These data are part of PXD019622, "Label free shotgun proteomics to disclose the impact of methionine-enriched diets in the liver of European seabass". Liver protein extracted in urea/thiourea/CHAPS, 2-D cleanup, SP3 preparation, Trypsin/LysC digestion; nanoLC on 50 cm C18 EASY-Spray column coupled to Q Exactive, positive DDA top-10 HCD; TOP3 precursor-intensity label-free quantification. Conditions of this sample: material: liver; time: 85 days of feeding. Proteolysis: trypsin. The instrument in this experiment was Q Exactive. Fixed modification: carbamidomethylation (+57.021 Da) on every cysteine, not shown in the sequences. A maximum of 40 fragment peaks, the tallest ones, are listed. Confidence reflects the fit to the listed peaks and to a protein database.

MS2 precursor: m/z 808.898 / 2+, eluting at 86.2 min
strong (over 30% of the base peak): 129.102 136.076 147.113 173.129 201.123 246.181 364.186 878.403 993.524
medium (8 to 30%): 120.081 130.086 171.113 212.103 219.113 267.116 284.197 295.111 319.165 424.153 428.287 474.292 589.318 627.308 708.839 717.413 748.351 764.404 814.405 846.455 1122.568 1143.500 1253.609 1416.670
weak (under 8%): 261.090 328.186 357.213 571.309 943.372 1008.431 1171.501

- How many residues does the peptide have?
  13 residues in total.

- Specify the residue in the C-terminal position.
  Lysine (K).

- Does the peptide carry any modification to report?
  No modifications to list.

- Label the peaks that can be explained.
  173.129 → a2
136.076 → imm(Y)
201.123 → b2
364.186 → b3
147.113 → y1
246.181 → y2
993.524 → y8
129.102 → y1-H2O
1122.568 → y9
708.839 → y11²⁺
267.116 → internal-YM-CO
130.086 → y1-NH3
1253.609 → y10
474.292 → y4
846.455 → y7
1416.670 → y11
717.413 → y6
295.111 → internal-YM
589.318 → y5
1143.500 → b9
120.081 → imm(F)
424.153 → internal-YME
627.308 → y10²⁺
261.090 → internal-ME
571.309 → y5-H2O
357.213 → y3-H2O
328.186 → internal-VEV

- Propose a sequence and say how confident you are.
  SIYMEFEKDVEVK
Match confidence: 0.99

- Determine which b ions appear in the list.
  b2, b3 and b9.